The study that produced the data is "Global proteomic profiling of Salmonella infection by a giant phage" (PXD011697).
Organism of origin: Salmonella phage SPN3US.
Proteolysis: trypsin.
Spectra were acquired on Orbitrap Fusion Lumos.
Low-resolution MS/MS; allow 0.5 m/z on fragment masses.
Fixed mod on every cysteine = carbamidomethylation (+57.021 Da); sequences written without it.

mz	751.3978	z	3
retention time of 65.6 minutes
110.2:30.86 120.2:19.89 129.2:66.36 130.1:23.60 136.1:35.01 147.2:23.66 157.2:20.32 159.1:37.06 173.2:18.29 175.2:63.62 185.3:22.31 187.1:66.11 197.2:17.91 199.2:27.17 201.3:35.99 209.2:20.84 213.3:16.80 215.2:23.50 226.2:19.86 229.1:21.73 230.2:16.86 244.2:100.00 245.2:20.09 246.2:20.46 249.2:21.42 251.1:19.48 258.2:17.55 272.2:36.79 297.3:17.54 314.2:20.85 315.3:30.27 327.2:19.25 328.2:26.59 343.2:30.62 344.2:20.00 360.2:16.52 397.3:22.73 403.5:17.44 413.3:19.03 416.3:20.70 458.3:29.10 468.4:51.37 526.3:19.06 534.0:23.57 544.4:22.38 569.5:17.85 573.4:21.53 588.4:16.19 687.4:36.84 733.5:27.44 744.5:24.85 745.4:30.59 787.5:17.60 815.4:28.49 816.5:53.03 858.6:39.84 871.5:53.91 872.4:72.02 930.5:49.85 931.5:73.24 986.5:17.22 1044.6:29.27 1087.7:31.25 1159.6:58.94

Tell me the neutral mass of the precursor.
The value is 2251.172 Da, the product of (m/z − 1.00728) and 3.

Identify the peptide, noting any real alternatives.
KLENHLAEMVTQANEQLKR 0.99

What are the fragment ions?
110.2 [H immonium], 157.2 [y1-H2O], 175.2 [y1], 343.2 [a3], 416.3 [y3], 468.4 [b8++ or b4-NH3], 526.3 [y4-H2O], 534.0 [b9++], 544.4 [y4 or y9++], 733.5 [b13++], 745.4 [precursor-H2O+++], 787.5 [y6], 858.6 [y7], 986.5 [y8], 1087.7 [y9]

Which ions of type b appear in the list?
b9 and b13.